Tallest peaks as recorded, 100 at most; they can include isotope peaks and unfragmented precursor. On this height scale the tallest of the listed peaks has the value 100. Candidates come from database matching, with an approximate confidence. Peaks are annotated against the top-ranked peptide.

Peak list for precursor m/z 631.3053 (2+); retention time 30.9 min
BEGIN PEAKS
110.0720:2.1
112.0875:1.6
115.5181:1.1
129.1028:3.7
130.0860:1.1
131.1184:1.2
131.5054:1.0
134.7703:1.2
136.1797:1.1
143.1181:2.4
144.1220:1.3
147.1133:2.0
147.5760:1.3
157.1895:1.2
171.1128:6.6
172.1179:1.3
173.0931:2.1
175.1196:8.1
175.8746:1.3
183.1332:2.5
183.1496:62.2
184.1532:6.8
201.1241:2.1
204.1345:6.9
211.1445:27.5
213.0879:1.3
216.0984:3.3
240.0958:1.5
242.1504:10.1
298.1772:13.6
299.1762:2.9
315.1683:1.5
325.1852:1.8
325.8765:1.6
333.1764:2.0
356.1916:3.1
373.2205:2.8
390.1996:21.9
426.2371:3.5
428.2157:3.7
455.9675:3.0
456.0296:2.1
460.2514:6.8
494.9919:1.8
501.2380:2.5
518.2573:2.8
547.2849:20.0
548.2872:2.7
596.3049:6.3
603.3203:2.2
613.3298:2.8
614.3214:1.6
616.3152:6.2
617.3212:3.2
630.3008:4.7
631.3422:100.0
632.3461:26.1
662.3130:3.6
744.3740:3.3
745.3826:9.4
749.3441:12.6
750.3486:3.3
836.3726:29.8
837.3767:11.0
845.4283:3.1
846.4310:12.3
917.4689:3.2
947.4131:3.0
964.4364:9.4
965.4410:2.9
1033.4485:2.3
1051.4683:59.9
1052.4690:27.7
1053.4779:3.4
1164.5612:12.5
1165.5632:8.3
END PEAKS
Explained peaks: 175.1196 (y1), 373.2205 (y3), 460.2514 (y4), 547.2849 (y5), 662.3130 (y6), 749.3441 (y7), 836.3726 (y8), 964.4364 (y9), 1051.4683 (y10), 1164.5612 (y11), 211.1445 (b2), 298.1772 (b3), 426.2371 (b4), 356.1916 (y3-NH3), 947.4131 (y9-NH3), 1033.4485 (y10-H2O), 183.1496 (a2), 201.1241 (LS internal), 216.0984 (SQ internal), 112.0875 (imm R-NH3), 184.1532 (a2 13C), 548.2872 (y5 13C), 750.3486 (y7 13C), 837.3767 (y8 13C), 965.4410 (y9 13C), 1052.4690 (y10 13C), 1053.4779 (y10 13C2), 1165.5632 (y11 13C)
First choice: PLSQSSDSSPTR
Est. probability: 0.99
Modifications: none
Elemental formula: C50H84N16O22
Precursor error: +1.1 ppm
Cleavages seen: 10 of 11
From protein: Bifunctional glutamate/proline--tRNA ligase (EPRS1, P07814)
Organism: Homo sapiens
Residues the ladder does not order: P10-T11

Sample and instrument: The origin of the sample is Homo sapiens. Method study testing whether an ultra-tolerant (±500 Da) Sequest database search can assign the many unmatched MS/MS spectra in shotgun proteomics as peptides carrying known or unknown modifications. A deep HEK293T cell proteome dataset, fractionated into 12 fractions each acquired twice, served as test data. Sample conditions: strain: HEK293T; material: cells; method: Q Exactive, data-dependent MS/MS. Tandem mass spectra were obtained by HCD.